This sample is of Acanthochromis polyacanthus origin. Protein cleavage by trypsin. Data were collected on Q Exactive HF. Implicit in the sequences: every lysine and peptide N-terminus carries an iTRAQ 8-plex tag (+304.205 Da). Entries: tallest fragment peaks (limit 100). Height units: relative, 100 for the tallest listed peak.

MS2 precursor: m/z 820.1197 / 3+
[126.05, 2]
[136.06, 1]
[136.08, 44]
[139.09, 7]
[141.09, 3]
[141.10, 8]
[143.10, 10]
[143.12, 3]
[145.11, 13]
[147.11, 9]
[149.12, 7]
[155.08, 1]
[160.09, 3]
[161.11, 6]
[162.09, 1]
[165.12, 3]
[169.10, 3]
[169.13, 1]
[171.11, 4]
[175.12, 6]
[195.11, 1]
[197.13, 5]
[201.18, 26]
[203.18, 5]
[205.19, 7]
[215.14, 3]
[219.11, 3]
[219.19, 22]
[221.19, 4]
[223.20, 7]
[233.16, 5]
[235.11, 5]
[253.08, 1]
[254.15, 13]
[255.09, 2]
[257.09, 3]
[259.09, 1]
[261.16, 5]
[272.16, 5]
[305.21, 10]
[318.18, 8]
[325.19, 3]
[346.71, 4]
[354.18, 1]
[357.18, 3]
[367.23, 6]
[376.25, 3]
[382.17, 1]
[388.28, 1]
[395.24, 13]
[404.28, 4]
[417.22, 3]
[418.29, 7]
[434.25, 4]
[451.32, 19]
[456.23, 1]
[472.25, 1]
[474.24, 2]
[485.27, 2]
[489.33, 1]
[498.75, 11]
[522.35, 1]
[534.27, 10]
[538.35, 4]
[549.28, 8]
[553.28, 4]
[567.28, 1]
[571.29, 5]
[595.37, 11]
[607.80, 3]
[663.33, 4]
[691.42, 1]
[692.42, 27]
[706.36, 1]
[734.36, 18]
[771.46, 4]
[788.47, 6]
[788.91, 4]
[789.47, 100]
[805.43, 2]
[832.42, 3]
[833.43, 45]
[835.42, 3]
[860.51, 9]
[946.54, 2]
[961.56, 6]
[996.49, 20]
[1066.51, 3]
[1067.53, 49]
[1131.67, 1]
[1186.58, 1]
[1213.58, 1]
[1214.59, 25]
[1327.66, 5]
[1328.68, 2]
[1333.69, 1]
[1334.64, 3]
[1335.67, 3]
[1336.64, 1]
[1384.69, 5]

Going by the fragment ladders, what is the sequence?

The 3+ precursor at m/z 820.1197 corresponds to a neutral mass of 2457.337 Da.

y series, read from the C-terminus, beginning at water plus a proton (19.018):
y1 451.32: +432.30 = K(+304.21)
y2 538.35: +87.03 = S
y3 595.37: +57.02 = G
y4 692.42: +97.05 = P
y5 789.47: +97.05 = P
y6 860.51: +71.04 = A
y7 961.56: +101.05 = T
y9 1131.67: +170.11 = a gap that could be A + V, or G + L/I
End of the y ladder to MH+: 1326.67 = an open gap

The b series is read from the N-terminus and starts from a proton (1.007):
b1 434.25: +433.24 = E with the terminal +304.21
b2 549.28: +115.03 = D
b3 663.33: +114.05 = N
b4 734.36: +71.03 = A
b5 833.43: +99.07 = V
b6 996.49: +163.06 = Y
b7 1067.53: +71.04 = A
b8 1214.59: +147.06 = F
b10 1384.69: +170.10 = a gap that could be A + V, or G + L/I

Given the precursor mass, the b ion at 1214.59 and the y ion at 1131.67 break bonds that are 113.09 apart: L/I
Given the precursor mass, the b ion at 1384.69 and the y ion at 1131.67 break bonds that are 57.01 apart: G
Given the precursor mass, the b ion at 1384.69 and the y ion at 961.56 break bonds that are 113.10 apart: L/I

The peptide that matches is EDNAVYAFLGLTAPPGSK, with a calculated mass of 2457.336 Da. The steps do not tell L from I, so the letters chosen there are not shown by the ladders.

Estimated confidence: 99%
Matched peaks:
| m/z | ion |
|---|---|
| 451.32 | y1 |
| 538.35 | y2 |
| 595.37 | y3 |
| 692.42 | y4 |
| 346.71 | y4^2 |
| 789.47 | y5 |
| 395.24 | y5^2 |
| 860.51 | y6 |
| 961.56 | y7 |
| 1131.67 | y9 |
| 434.25 | b1 |
| 549.28 | b2 |
| 663.33 | b3 |
| 734.36 | b4 |
| 833.43 | b5 |
| 996.49 | b6 |
| 1067.53 | b7 |
| 1214.59 | b8 |
| 1384.69 | b10 |
| 771.46 | y5-H2O |
| 706.36 | a4 |
| 805.43 | a5 |
| 141.10 | AP-CO internal |
| 143.12 | AV-CO internal |
| 155.08 | PG internal |
| 169.10 | AP internal |
| 171.11 | AV internal |
| 195.11 | PP internal |
| 197.13 | LT-H2O internal |
| 215.14 | LT internal |
| 219.11 | AF internal |
| 233.16 | FL-CO internal |
| 235.11 | YA internal |
| 261.16 | FL internal |
| 318.18 | FLG internal |
| 382.17 | YAF internal |
| 136.08 | imm Y |
| 305.21 | whole tag |